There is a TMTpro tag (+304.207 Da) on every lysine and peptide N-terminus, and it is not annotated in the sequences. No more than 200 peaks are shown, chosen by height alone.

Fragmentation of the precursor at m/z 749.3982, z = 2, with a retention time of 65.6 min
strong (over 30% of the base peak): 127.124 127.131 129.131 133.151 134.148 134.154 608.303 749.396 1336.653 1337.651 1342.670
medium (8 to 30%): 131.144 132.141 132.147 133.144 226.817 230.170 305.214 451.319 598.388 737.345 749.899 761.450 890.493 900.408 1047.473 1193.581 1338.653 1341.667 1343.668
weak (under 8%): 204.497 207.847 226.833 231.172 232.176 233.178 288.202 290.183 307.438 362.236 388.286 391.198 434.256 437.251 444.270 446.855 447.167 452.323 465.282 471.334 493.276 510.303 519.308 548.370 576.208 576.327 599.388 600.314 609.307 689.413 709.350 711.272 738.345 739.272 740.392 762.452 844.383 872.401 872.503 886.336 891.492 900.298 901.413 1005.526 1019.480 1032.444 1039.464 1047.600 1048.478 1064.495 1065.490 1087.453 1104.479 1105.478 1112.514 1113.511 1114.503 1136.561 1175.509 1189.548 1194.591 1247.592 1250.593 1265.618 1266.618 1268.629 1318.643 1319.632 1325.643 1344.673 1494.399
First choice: GMDEYFK
Confidence: 99%
Other contenders: none
Calculated monoisotopic mass: 1496.7830 Da
Error: -0.8 ppm
Intensity explained: 71%
Cleavages seen: 6 of 6
Protein match: Aminopeptidase N (pepN, Q6MK88)
Position in protein: 401-407
Species: Bdellovibrio bacteriovorus
Order not fixed by the main ion series: none
Fragment annotation:
* 451.319 = y_1+
* 598.388 = y_2+
* 761.450 = y_3+
* 890.493 = y_4+
* 1005.526 = y_5+
* 1136.561 = y_6+
* 362.236 = b_1+
* 493.276 = b_2+
* 608.303 = b_3+
* 737.345 = b_4+
* 900.408 = b_5+
* 1047.473 = b_6+
* 465.282 = a_2+
* 709.350 = a_4+
* 1019.480 = a_6+
* 740.392 = p-H2O++
* 749.396 = p++
* 305.214 = tag ion
* 127.124 = reporter ion
* 127.131 = reporter ion
* 129.131 = reporter ion
* 131.144 = reporter ion
* 132.141 = reporter ion
* 132.147 = reporter ion
* 133.144 = reporter ion
* 133.151 = reporter ion
* 134.148 = reporter ion
* 134.154 = reporter ion
* 452.323 = y_1+ isotope
* 599.388 = y_2+ isotope
* 609.307 = b_3+ isotope
* 738.345 = b_4+ isotope
* 749.899 = p++ isotope
* 762.452 = y_3+ isotope
* 891.492 = y_4+ isotope
* 901.413 = b_5+ isotope
* 1048.478 = b_6+ isotope

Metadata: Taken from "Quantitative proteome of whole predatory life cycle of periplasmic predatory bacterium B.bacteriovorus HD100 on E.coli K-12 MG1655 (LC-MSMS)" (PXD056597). The origin of the sample is Bdellovibrio bacteriovorus HD100. Sample conditions: strain: HD100 and K-12 MG1655; material: cell pellet; genotype: wild type; medium: Ca/HEPES buffer. Peptides were produced with trypsin as the protease. The instrument used was Orbitrap Fusion Lumos.